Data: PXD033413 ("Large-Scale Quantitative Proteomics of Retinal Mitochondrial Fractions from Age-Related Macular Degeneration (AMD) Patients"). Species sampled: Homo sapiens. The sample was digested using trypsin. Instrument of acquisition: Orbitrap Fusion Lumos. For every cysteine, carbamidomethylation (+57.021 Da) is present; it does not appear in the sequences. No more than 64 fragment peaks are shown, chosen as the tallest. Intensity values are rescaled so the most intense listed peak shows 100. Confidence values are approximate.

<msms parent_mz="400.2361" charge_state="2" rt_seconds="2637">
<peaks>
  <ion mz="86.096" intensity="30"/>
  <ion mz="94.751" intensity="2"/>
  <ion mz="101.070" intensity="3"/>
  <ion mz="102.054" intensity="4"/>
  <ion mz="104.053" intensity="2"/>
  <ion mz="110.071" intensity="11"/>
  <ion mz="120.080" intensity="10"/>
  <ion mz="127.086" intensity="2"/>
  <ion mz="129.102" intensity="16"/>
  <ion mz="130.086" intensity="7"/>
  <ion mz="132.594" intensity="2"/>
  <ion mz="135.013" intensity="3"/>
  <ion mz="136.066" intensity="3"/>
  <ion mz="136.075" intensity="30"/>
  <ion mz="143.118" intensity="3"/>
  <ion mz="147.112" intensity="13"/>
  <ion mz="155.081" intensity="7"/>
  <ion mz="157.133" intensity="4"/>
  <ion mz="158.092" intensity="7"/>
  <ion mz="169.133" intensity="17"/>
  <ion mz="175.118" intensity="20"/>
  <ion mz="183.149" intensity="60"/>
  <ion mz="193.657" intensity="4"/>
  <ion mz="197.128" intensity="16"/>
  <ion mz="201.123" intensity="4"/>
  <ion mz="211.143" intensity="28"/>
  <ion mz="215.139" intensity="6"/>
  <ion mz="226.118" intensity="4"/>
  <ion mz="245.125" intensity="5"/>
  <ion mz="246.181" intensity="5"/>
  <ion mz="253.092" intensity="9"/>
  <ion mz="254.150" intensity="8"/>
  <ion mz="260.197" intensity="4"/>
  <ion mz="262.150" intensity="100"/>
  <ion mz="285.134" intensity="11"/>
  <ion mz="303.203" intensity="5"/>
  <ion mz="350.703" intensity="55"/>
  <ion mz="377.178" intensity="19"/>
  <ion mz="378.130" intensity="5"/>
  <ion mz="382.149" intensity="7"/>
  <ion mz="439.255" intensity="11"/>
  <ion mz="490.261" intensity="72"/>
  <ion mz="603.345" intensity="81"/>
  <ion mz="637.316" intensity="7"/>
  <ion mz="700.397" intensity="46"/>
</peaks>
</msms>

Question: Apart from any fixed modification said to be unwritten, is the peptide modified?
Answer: Negative.

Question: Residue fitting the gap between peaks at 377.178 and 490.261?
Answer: Gap of 113.083 observed, consistent with residue mass 113.084 for leucine or isoleucine (L/I).

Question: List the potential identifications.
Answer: VPLLDSR
Certainty: confident

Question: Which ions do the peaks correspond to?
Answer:
175.12: y1
262.15: y2
377.18: y3
490.26: y4
603.35: y5
700.40: y6
350.70: y6(2+)
197.13: b2
158.09: y1-NH3
245.13: y2-NH3
169.13: a2
183.15: internal PL-CO
211.14: internal PL
439.26: internal PLLD
86.10: imm(L/I)

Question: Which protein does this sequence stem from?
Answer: Serine protease 33 (PRSS33, Q8NF86), residues 185 to 191.

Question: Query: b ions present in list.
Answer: b2.

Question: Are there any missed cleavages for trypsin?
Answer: No site was missed.

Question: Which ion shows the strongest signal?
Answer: m/z: 262.150 | Ion: y2 | Description: the last 2 residues (SR), charge 1+